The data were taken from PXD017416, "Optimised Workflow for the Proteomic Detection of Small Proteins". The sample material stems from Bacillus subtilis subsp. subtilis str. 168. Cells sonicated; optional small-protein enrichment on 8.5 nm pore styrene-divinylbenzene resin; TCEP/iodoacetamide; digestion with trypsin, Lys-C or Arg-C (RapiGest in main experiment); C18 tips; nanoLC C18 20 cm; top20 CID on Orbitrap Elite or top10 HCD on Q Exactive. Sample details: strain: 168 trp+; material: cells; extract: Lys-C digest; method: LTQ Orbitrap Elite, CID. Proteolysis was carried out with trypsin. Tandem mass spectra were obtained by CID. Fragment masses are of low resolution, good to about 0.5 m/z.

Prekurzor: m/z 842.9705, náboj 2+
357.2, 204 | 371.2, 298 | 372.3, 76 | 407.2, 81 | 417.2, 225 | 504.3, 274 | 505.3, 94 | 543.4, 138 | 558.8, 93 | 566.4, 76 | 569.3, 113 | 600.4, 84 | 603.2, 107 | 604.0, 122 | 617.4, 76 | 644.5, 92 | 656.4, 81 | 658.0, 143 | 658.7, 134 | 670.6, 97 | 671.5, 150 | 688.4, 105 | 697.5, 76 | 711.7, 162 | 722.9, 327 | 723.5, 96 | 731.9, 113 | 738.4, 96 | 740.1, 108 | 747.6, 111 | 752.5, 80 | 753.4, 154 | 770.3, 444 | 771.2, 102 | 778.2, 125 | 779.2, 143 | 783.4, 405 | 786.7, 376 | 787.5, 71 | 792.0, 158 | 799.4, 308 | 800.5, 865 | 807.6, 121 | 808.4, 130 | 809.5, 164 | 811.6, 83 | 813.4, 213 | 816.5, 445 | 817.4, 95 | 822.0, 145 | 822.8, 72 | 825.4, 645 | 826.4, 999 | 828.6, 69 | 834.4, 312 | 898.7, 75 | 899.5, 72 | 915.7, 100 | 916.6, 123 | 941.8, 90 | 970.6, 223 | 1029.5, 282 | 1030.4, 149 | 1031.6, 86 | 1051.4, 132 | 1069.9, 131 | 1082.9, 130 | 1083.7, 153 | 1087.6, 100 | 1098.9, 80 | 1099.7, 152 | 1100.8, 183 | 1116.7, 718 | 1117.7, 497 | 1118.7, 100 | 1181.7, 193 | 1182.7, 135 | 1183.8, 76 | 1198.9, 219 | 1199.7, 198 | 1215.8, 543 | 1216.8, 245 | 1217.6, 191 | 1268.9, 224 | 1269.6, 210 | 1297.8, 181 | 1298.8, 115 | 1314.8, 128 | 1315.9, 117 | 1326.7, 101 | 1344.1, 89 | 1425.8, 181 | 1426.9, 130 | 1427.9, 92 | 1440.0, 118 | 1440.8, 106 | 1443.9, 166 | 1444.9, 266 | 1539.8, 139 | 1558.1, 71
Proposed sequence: IQEVVSNVGRVSGNVK
Confidence: confident, 99%
Modifications: none; Chemical formula: C71H125N23O24; Calculated monoisotopic mass: 1683.9268 Da; Mass error: -0.2 ppm; Intensity explained: 39%; Bonds covered: 11 of 15; Protein: ATP synthase gamma chain (atpG, P37810); Neutral mass: 1683.926 Da; Order taken from the database: G9-R10, G13-K16
Peaks accounted for:
y4+: 417.2
y5+: 504.3
y6+: 603.2
y8+: 816.5
y9+: 915.7
y10+: 1029.5
y11+: 1116.7
y12+: 1215.8
y13+: 1314.8
y13++: 658.0
y14+: 1443.9
y14++: 722.9
y15++: 786.7
b3+: 371.2
b5+: 569.3
b6+: 656.4
b11+: 1181.7
b12+: 1268.9
b7-H2O+: 752.5
b7-NH3+: 753.4
b7+ or b15++: 770.3
p-H2O++: 834.4
b3+ isotope: 372.3
y5+ isotope: 505.3
y8+ isotope: 817.4
y10+ isotope: 1030.4
y11+ isotope: 1117.7
b11+ isotope: 1182.7
y12+ isotope: 1216.8
y13+ isotope: 1315.9